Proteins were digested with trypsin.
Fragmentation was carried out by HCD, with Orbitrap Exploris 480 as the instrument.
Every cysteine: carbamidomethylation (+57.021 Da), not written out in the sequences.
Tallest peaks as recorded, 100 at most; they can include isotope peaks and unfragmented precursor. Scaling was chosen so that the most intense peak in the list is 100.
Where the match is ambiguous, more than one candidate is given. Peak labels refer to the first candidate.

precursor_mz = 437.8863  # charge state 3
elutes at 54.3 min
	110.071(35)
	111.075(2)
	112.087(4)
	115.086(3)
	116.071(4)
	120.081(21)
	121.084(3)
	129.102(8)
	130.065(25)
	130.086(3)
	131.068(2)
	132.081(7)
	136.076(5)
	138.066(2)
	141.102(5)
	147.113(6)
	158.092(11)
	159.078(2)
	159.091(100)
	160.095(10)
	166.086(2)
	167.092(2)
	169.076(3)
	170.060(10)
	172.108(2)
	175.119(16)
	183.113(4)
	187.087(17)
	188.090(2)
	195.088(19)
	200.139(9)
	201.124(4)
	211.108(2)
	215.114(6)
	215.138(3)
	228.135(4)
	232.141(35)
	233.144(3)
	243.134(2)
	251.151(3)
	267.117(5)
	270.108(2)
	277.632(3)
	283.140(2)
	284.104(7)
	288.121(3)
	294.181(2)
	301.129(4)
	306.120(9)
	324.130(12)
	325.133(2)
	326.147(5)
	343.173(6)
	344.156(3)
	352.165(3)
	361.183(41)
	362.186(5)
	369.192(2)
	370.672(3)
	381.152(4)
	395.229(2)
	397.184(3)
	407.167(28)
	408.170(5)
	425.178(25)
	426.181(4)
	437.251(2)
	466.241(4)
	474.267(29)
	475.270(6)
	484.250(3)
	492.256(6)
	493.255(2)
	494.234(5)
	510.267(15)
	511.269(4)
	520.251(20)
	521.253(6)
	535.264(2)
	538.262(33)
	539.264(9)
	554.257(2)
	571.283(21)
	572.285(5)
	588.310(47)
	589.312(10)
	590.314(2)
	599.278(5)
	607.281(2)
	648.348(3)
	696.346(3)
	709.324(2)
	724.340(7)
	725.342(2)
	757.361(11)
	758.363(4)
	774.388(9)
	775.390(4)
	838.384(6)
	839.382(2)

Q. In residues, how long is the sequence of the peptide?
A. Residues: 11.

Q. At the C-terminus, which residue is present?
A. Residue: arginine (R).

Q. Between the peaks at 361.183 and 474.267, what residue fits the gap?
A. The match is leucine or isoleucine (L/I): gap 113.084, residue mass 113.084.

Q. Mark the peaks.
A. y1 = 175.119 | y2 = 232.141 | y3 = 361.183 | y4 = 474.267 | y5 = 588.310 | y6 = 774.388 | b2 = 195.088 | b3 = 324.130 | b4 = 425.178 | b5 = 538.262 | b6 = 724.340 | b7 = 838.384 | y1-NH3 = 158.092 | y2-NH3 = 215.114 | y3-H2O = 343.173 | y3-NH3 = 344.156 | y5-NH3 = 571.283 | y6-NH3 = 757.361 | b3-H2O = 306.120 | b4-H2O = 407.167 | b5-H2O = 520.251 | a2 = 167.092 | a4 = 397.184 | a5 = 510.267 | a6 = 696.346 | internal NI-CO = 200.139 | internal TL = 215.138 | internal NI = 228.135 | internal IE = 243.134 | internal GET-H2O = 270.108 | internal GET = 288.121 | internal WN = 301.129 | imm H = 110.071 | imm R-NH3 = 112.087 | imm W = 159.091 | imm H iso1 = 111.075 | imm W iso1 = 160.095 | y2 iso1 = 233.144 | b3 iso1 = 325.133 | y3 iso1 = 362.186 | b4-H2O iso1 = 408.170 | b4 iso1 = 426.181 | y4 iso1 = 475.270 | a5 iso1 = 511.269 | b5-H2O iso1 = 521.253 | b5 iso1 = 539.264 | y5-NH3 iso1 = 572.285 | y5 iso1 = 589.312 | y5 iso2 = 590.314 | b6 iso1 = 725.342 | y6-NH3 iso1 = 758.363 | y6 iso1 = 775.390 | b7 iso1 = 839.382

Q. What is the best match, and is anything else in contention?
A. HGETLWNIEGR (very high)

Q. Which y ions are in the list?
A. y1, y2, y3, y4, y5 and y6.

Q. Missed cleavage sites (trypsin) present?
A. No.